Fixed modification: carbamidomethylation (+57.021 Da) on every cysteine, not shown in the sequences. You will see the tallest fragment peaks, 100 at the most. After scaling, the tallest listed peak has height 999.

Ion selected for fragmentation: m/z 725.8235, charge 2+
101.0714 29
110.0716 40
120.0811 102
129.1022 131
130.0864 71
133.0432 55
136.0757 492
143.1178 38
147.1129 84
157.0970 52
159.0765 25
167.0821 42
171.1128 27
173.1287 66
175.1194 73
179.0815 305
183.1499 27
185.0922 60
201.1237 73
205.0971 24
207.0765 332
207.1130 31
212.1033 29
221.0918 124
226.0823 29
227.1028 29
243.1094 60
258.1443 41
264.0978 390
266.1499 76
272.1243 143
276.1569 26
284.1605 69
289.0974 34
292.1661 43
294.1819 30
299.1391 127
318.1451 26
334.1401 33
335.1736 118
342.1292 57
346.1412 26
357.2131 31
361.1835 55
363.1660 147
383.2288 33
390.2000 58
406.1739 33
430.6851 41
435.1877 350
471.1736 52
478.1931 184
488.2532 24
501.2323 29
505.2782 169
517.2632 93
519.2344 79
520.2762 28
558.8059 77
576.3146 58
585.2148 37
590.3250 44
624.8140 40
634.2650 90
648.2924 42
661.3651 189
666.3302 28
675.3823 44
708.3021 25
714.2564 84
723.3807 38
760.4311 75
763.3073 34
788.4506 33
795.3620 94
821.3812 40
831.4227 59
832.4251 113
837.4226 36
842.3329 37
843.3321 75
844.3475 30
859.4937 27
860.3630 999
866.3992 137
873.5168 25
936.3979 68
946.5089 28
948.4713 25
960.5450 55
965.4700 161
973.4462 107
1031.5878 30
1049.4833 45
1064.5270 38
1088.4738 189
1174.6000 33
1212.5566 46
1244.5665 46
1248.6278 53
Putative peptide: [Carbamyl]-YGVDIPEDENEK
ID confidence: 99%
Could also be: -
Modified residues: carbamylation on the N-terminus; Chemical formula: C61H91N15O26; Monoisotopic mass: 1449.6260 Da; Precursor mass error: +4.5 ppm; Intensity explained: 51%; From protein: Interferon-induced GTP-binding protein Mx1 (MX1, P20591); Taxon: Homo sapiens; Neutral mass: 1449.632 Da; Residues whose order the peaks leave open: D8-E9
Marked peaks: 129.1022 y1-H2O, 130.0864 y1-NH3, 136.0757 Imm-Y, 147.1129 y1, 157.0970 internal GV, 179.0815 a1, 207.0765 b1, 227.1028 internal PE, 258.1443 y2-H2O, 264.0978 b2, 272.1243 internal GVD, 276.1569 y2, 335.1736 a3, 342.1292 internal PED, 363.1660 b3, 390.2000 y3, 430.6851 y7²⁺, 471.1736 internal PEDE, 478.1931 b4, 501.2323 y4-H2O, 585.2148 internal PEDEN, 634.2650 y5, 714.2564 internal PEDENE, 763.3073 y6, 843.3321 y7-NH3, 860.3630 y7, 973.4462 y8, 1088.4738 y9, 1244.5665 y11

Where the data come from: Species: Homo sapiens. Conditions of this sample: material: cell line; strain: KURAMOCHI. The digesting enzyme was trypsin. The fragmentation method was HCD.